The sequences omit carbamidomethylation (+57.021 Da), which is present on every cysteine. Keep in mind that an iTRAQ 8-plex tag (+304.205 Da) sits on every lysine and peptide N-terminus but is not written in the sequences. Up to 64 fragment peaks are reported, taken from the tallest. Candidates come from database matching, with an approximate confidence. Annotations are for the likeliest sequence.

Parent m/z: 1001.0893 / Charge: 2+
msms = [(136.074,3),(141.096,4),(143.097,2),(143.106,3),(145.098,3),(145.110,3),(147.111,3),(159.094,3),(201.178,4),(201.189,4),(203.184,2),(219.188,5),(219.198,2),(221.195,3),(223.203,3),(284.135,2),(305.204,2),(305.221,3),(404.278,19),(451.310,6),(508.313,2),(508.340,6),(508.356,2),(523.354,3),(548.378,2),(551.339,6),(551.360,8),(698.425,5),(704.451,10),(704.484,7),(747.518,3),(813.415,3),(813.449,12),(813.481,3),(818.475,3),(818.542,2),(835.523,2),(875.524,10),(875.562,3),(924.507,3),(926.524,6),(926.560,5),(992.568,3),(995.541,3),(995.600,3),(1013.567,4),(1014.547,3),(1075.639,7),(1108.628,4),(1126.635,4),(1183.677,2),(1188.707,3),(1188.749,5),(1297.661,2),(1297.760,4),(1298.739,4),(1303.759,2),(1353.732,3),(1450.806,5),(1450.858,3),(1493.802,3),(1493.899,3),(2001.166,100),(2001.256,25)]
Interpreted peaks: {"precursor": 2001.166, "b1": 404.278, "b4": 813.449, "y6": 875.524, "y4": 704.451, "b2": 551.360, "y8": 1075.639, "y1": 451.310, "b5": 926.524, "y2": 508.340, "b3": 698.425, "y11": 1450.806, "b7": 1126.635, "b7-H2O": 1108.628, "b6": 1013.567, "b11": 1493.802, "y9": 1188.707, "precursor-NH3 2+": 992.568, "b6-H2O": 995.541, "a2": 523.354, "y10": 1303.759, "b8": 1183.677}
Putative peptide: VFFDISIGNPVGK, 99%
Mods: only the fixed ones; Elemental formula: C80[13C]14H149N21[15N]2O24; Calculated mass: 2000.1556 Da; Matched intensity: 59%; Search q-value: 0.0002; Observed mass: 2000.164 Da

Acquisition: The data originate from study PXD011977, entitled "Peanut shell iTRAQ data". The sample was taken from Arachis hypogaea. Sample details: run type: fraction series; material: shell; extract: high-pH reversed-phase peptide fraction; itraq channels: mixed treatment conditions. The digesting enzyme was trypsin. Tandem mass spectra were obtained on TripleTOF 5600.